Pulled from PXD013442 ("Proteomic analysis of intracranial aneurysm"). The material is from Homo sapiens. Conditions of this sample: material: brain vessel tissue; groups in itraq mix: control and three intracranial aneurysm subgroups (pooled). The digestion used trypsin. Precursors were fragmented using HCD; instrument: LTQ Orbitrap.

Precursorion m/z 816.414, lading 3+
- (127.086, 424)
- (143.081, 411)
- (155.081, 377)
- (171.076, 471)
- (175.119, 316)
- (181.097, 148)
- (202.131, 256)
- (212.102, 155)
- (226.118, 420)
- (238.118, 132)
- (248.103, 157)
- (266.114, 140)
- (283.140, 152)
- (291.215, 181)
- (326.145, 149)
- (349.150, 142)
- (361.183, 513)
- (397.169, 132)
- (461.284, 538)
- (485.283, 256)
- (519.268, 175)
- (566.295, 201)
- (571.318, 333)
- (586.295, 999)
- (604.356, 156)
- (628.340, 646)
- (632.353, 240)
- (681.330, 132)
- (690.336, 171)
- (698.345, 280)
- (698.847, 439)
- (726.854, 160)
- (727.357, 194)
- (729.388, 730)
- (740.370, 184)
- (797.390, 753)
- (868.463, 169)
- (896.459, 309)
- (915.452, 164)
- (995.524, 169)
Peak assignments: {"127.086": "internal-GP-CO", "143.081": "internal-GP(ox)-CO", "155.081": "internal-GP", "171.076": "internal-GP(ox)", "175.119": "y1", "181.097": "y3++", "212.102": "internal-GPG", "226.118": "internal-PQ", "283.140": "internal-GPQ", "361.183": "y3", "571.318": "y5", "586.295": "b5", "628.340": "y6", "698.345": "y14++", "698.847": "y14++ 13C", "726.854": "y15++", "727.357": "y15++ 13C", "729.388": "y7", "740.370": "b7", "797.390": "b8", "868.463": "a9", "896.459": "b9", "915.452": "y9", "995.524": "b10"}
ID: (itraq4)-TGP(ox)P(ox)GPGGVVGPQGPTGETGPIGER
Assignment confidence: 0.60
Alternative assignments: (itraq4)-TGPP(ox)GP(ox)GGVVGPQGPTGETGPIGER [0.05]; another sequence or form [0.35]